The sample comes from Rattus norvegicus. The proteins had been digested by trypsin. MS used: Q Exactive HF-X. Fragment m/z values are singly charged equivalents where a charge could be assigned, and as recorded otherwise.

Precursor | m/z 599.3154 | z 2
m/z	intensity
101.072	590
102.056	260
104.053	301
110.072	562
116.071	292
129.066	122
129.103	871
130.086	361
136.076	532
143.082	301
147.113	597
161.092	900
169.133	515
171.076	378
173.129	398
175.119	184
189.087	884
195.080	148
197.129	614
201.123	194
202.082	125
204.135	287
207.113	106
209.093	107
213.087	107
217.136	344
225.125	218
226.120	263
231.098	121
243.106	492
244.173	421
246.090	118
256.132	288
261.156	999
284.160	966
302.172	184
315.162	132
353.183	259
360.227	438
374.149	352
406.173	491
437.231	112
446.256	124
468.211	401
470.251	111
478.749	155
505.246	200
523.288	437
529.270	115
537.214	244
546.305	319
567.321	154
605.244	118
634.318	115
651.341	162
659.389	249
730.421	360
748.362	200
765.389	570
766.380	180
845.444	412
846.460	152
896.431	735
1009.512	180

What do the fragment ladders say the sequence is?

The precursor at m/z 599.3154, charge 2+, has a neutral mass of 1196.616 Da.

y series | from C-terminus | start H2O + H+ (19.018):
y1 147.113: +128.095 = K
y ion 546.305: +399.192 = residues not identified by this step
y ion 659.389: +113.084 = L/I
y ion 730.421: +71.032 = A
y ion 845.444: +115.023 = D
From the last y ion to the intact peptide (MH+): 352.18 = residues not identified by this step

b series from the N-terminal end, starting value H+ (1.007):
b ion 225.125: +224.118 = residues not identified by this step
b ion 353.183: +128.058 = Q
b ion 468.211: +115.028 = D
b ion 766.380: +298.169 = residues not identified by this step
End of the b ladder to MH+ - H2O: 413.23 = residues not identified by this step

From b 766.380, y 546.305 and the neutral mass: 114.05 = N
From b 766.380, y 147.113 and the neutral mass: 285.14 = possibly E + R, or V + W

From these steps alone: [gap 224.118]QDALN[gap 285.14]K. L stands for leucine or isoleucine, which have the same mass.

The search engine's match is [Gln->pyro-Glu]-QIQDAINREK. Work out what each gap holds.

[Gln->pyro-Glu]-QI weighs 224.116, for the gap of 224.118.
RE weighs 285.144, for the gap of 285.14.
The peptide's calculated mass is 1196.615 Da.

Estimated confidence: 0.99
Marked peaks: 101.07 [imm Q]; 102.06 [imm E]; 129.10 [y1-H2O]; 130.09 [y1-NH3]; 147.11 [y1]; 197.13 [a2]; 207.11 [b2-H2O]; 225.13 [b2]; 353.18 [b3]; 468.21 [b4]; 478.75 [y8-NH3^2]; 529.27 [y4-NH3]; 546.31 [y4]; 634.32 [b6-H2O]; 659.39 [y5]; 730.42 [y6]; 748.36 [b7-H2O]; 766.38 [b7]; 845.44 [y7]